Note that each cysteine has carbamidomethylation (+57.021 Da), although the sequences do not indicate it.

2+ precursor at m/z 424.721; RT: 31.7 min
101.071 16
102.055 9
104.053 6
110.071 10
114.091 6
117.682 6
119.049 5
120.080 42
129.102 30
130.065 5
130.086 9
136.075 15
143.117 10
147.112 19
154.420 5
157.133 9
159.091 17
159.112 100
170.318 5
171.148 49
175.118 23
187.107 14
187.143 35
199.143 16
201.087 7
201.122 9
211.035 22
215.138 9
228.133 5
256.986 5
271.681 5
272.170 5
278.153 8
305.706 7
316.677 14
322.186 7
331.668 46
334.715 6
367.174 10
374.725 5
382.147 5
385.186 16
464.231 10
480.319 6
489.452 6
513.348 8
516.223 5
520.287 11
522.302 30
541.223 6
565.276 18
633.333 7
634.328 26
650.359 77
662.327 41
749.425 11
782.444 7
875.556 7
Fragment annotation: 147.112 y1 +K | 278.153 y2 +M | 464.231 y3 +W | 565.276 y4 +T | 662.327 y5 +P | 331.668 y5^2+ | 187.107 b2 +SV | 129.102 y1-18 | 130.086 y1-17 | 159.112 a2 | 367.174 int(PTW-18) | 385.186 int(PTW) | 516.223 int(PTWM) | 104.053 imm. M | 159.091 imm. W
Peptide call: SVPTWMK [firm]
Molecular formula: C39H61N9O10S
Calculated mass: 847.4262 Da
Intensity explained: 38%

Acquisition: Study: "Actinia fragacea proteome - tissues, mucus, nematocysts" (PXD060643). The sample analysed here came from Actinia fragacea. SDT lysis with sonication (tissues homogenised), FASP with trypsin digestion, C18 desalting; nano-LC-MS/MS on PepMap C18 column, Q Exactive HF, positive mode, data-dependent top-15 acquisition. Sample conditions: extract: SDT buffer protein extract, trypsin digest. Peptides were produced with trypsin as the protease. Analysis was carried out on Q Exactive HF.